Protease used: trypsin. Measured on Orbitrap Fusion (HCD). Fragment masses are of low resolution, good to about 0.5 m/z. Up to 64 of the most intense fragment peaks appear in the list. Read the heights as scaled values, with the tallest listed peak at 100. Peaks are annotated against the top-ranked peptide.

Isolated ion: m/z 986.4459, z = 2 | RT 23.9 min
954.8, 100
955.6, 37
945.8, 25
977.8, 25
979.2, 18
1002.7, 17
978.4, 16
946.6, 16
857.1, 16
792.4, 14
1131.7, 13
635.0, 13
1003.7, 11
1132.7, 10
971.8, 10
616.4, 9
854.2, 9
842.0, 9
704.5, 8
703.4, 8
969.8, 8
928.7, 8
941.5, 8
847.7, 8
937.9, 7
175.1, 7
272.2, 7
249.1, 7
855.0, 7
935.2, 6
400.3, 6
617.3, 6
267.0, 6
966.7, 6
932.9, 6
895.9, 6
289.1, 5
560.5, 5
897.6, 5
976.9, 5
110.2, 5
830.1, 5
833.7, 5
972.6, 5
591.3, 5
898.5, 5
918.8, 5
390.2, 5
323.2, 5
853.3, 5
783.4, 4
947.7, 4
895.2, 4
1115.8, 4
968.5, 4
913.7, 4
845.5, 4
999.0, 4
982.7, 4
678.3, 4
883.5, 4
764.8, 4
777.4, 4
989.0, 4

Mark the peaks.
175.1 = y1 +R, 400.3 = y3 +QP, 616.4 = y5 +SE, 703.4 = y6 +S, 1002.7 = y9 +GNQ, 1131.7 = y10 +E, 635.0 = y11^2 +H, 390.2 = b3 +M[+15.9949]IE, 591.3 = b5 +SN, 704.5 = b6 +I, 842.0 = b15-H2O^2, 977.8 = precursor-H2O^2, 110.2 = imm H, 1003.7 = y9 isotope, 1132.7 = y10 isotope

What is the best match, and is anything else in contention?
M[+15.9949]IESNIHEGNQSSEQPR (high, 99%)

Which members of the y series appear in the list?
y1, y3, y5, y6, y9, y10 and y11.

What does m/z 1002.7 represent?
Peak at m/z 1002.7, assigned y9: the last 9 residues (GNQSSEQPR), charge 1+.

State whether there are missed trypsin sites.
Missed sites: 0.